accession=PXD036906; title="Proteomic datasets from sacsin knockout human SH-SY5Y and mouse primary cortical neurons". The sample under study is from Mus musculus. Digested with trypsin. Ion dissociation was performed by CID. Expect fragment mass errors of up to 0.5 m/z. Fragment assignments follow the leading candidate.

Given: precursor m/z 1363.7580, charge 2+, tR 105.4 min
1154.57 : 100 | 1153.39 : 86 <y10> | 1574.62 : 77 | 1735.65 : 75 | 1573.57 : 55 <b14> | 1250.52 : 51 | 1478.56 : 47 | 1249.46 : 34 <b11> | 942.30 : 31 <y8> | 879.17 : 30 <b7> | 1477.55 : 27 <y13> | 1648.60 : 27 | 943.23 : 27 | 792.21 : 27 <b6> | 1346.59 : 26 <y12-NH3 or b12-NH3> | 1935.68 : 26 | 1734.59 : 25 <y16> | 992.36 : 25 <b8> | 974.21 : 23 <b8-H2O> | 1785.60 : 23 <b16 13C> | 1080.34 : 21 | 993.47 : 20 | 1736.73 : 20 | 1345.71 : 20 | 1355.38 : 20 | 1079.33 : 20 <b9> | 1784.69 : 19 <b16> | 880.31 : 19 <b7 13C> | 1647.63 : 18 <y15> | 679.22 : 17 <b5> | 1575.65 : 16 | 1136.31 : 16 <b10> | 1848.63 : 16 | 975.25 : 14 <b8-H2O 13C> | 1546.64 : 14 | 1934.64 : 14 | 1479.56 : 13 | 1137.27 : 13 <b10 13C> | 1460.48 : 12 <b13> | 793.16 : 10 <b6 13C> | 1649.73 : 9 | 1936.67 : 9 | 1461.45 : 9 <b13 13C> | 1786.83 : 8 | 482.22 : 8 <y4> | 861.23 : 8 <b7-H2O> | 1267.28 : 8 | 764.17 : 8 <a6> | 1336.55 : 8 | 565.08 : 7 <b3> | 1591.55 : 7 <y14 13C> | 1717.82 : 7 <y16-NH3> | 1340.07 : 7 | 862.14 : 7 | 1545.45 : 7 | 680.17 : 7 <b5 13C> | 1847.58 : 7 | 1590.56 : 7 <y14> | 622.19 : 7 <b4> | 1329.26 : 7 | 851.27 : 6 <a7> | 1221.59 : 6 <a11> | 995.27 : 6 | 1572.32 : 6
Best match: (tmt)-FSTGGLSISGLNPLPNPSYLLPPR (prob. 0.99)
Elemental formula: C123[13C]4H201N30[15N]O35
Monoisotopic mass: 2725.5006 Da
Explained intensity: 49%
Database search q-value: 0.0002
From protein: Alpha-internexin (Ina, P46660)
Protein positions: 407-430
Protein's organism: Mus musculus
Observed mass: 2725.501 Da
Residues whose order the peaks leave open: F1-T3, N12-P13, P15-N16, P17-L20, L21-R24